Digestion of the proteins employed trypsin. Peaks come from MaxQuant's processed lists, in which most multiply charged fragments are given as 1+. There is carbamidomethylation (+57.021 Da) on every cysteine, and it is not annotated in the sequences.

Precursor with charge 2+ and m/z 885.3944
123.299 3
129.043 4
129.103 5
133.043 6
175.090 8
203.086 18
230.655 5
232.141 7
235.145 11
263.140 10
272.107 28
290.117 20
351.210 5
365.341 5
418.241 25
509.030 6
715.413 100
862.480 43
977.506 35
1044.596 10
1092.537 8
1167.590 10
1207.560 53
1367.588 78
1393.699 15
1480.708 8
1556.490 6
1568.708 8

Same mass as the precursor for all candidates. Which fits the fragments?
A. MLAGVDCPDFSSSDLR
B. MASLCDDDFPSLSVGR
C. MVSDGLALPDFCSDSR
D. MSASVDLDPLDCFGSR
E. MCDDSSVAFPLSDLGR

The peptide is MASLCDDDFPSLSVGR (B). A count of matched b and y ions gives 1 for A, 10 for B, 0 for C, 1 for D and 1 for E.

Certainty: 99%
Ion assignments: 715.41 (y7); 1367.59 (y12); 1207.56 (y11); 862.48 (y8); 977.51 (y9); 272.11 (b3-H2O); 418.24 (y4); 290.12 (b3); 203.09 (b2); 1092.54 (y10); 175.09 (a2); 232.14 (y2); 133.04 (immonium C(cam))